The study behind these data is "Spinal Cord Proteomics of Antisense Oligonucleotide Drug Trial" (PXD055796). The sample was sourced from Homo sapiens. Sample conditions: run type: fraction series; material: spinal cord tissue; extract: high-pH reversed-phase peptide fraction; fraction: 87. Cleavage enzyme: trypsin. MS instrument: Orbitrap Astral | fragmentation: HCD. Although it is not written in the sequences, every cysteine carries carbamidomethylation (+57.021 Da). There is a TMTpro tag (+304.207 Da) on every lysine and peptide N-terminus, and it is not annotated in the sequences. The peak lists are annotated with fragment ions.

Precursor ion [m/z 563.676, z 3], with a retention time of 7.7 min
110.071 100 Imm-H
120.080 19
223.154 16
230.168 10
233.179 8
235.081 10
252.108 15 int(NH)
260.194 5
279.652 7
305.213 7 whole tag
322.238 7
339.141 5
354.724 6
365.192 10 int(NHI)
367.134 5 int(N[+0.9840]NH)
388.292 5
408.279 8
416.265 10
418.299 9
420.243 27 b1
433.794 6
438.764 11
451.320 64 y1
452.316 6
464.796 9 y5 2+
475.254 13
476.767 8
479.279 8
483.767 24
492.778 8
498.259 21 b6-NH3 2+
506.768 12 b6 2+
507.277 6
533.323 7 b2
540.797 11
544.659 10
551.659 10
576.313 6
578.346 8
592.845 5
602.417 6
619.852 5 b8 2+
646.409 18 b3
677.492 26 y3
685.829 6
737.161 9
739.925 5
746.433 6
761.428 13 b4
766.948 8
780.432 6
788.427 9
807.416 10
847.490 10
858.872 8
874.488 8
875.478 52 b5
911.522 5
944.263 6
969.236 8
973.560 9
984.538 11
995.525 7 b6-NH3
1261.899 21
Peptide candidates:
- DLLN[+0.9840]NHILK: 98%
Modifications: deamidation on N4
Chemical formula: C64[13C]14H131N15[15N]4O21
Bonds covered: 7 of 8
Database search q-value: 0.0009
Source protein: Transforming growth factor-beta-induced protein ig-h3 (TGFBI, Q15582)
Residues: 305-313
Organism: Homo sapiens
Neutral mass: 1688.006 Da
Order not shown by the fragments: none